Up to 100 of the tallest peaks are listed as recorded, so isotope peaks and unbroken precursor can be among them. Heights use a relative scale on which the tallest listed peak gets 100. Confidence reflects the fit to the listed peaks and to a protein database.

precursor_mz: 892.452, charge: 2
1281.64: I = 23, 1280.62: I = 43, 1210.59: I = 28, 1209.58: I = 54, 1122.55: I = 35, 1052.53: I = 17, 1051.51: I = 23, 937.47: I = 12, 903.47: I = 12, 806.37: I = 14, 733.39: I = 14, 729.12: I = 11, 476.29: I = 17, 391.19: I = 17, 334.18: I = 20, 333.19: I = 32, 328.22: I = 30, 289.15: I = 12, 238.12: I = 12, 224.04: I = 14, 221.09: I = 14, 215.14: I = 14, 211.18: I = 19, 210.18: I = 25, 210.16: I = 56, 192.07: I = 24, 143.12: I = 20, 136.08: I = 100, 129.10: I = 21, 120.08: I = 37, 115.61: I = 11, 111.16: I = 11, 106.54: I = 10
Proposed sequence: GLYGLASANGFSEAITGR
Confidence: 0.99
Chemical formula: C78H122N22O26
Theoretical neutral mass: 1782.8901 Da
Intensity explained: 54%
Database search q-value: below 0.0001
From protein: Toxin YqcG (yqcG, P45942)
Organism: Bacillus subtilis
Precursor neutral mass: 1782.889 Da
Residues whose order the peaks leave open: G1-Y3, G10-F11, S12-I15, T16-R18
Assigned peaks: 333.19 y3, 937.47 y9, 1122.55 y11, 1209.58 y12, 1280.62 y13, 334.18 b3, 391.19 b4, 733.39 b8, 1051.51 b11, 143.12 a2, 215.14 IT internal, 221.09 YG internal, 120.08 Imm-F, 136.08 Imm-Y

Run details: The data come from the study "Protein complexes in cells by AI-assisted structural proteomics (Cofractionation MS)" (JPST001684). Sampled organism(s): Bacillus subtilis subsp. subtilis str. 168. The sample: strain: 168. For digestion, trypsin was used. Run on Q Exactive.